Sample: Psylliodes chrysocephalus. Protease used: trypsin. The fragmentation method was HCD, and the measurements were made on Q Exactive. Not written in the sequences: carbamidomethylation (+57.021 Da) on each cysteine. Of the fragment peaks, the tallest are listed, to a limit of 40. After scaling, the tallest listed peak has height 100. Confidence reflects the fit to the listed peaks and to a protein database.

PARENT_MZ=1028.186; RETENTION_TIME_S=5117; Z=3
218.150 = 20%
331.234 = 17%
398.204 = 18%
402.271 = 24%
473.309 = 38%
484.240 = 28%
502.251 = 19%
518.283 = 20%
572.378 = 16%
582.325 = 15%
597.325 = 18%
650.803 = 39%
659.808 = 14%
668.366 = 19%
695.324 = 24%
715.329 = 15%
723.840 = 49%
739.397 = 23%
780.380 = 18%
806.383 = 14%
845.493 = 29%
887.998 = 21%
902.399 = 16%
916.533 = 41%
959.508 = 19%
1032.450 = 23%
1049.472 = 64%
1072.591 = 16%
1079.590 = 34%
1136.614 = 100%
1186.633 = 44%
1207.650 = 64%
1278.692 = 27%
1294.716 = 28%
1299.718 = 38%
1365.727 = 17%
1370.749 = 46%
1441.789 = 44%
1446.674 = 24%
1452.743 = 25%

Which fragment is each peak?
1136.614 -> y11, 1049.472 -> b9, 1207.650 -> y12, 916.533 -> y9, 473.309 -> y5, 1079.590 -> y10, 845.493 -> y8, 1278.692 -> y13, 1452.743 -> y15, 402.271 -> y4, 1446.674 -> b14, 1032.450 -> b9-NH3, 218.150 -> y2, 398.204 -> int(PTAAG), 331.234 -> y3, 1365.727 -> y14, 902.399 -> b8, 572.378 -> y6

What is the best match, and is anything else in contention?
IAICSENNFPTAAGLASSAAGYACLVAALAK (confidence 0.99)

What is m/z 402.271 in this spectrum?
The signal at m/z 402.271 corresponds to y4, namely the last 4 residues (ALAK), charge 1+.

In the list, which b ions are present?
b8, b9 and b14.